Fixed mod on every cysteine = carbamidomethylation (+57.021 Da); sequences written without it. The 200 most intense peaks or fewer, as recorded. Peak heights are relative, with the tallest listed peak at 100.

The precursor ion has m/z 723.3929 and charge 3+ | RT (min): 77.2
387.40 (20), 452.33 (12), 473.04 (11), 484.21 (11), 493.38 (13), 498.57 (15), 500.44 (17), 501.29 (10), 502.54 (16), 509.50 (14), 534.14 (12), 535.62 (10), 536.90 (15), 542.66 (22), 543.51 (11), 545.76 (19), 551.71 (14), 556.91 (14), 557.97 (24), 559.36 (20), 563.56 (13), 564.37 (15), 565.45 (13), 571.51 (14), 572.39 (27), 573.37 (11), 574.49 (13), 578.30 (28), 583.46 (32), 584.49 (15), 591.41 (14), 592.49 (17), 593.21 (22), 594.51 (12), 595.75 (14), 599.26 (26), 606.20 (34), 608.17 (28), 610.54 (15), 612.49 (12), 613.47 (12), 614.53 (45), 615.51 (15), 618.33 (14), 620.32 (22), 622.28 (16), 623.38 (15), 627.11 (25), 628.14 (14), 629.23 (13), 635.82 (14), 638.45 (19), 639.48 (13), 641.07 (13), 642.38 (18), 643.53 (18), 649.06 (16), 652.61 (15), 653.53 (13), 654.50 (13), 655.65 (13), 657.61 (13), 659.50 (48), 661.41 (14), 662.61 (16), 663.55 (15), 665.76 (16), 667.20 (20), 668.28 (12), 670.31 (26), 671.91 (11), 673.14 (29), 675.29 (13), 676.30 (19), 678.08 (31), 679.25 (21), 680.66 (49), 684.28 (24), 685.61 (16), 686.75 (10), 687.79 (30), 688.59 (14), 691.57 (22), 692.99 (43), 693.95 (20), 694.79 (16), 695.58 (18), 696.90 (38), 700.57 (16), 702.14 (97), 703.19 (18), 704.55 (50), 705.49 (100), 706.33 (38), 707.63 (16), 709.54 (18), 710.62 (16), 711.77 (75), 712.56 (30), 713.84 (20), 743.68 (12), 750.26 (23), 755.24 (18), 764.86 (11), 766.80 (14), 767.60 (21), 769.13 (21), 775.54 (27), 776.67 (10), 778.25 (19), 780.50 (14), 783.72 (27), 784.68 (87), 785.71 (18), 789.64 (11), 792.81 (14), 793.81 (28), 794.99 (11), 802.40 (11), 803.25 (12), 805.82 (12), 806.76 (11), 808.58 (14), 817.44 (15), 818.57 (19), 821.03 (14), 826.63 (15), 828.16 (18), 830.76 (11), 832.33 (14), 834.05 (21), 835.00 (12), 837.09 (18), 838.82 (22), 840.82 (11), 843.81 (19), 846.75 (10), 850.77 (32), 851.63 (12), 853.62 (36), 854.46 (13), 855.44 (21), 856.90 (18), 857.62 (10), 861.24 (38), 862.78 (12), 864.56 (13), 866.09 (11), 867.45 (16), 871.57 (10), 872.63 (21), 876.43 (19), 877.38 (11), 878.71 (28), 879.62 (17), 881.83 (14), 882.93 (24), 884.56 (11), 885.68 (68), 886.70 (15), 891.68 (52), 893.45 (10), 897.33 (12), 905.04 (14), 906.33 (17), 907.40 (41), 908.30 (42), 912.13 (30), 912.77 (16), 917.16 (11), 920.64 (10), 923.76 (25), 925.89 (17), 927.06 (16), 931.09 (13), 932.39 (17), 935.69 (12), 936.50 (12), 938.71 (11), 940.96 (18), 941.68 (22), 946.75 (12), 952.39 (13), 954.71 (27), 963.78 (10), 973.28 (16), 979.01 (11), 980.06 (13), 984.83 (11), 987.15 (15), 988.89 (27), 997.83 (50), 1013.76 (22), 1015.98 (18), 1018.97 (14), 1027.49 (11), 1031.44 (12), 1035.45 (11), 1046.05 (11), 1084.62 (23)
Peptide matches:
1. NKVAAVEAEGDAQTGINIVLR, probability 99%
Modifications: none
Precursor mass error: -1.3 ppm
Bond coverage: 9 of 20
From protein: Chaperonin GroEL (groEL, P28598)
Position in protein: 422-442
Specificity: one end was not made by the enzyme
Assigned peaks: 387.40 (y(3)) | 500.44 (y(4)) | 583.46 (b(6)) | 584.49 (b(6) isotope) | 614.53 (y(5)) | 615.51 (y(5) isotope) | 692.99 (b(14)++) | 784.68 (y(7)) | 785.71 (y(7) isotope) | 885.68 (y(8)) | 886.70 (y(8) isotope) | 891.68 (b(18)++) | 997.83 (b(20)++) | 1013.76 (y(9)) | 1084.62 (b(11))

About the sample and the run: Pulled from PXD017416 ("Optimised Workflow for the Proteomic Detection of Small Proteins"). The sample was prepared from Bacillus subtilis subsp. subtilis str. 168. The digest was prepared with trypsin. MS/MS fragmentation: CID. Low-resolution MS/MS; allow 0.5 m/z on fragment masses.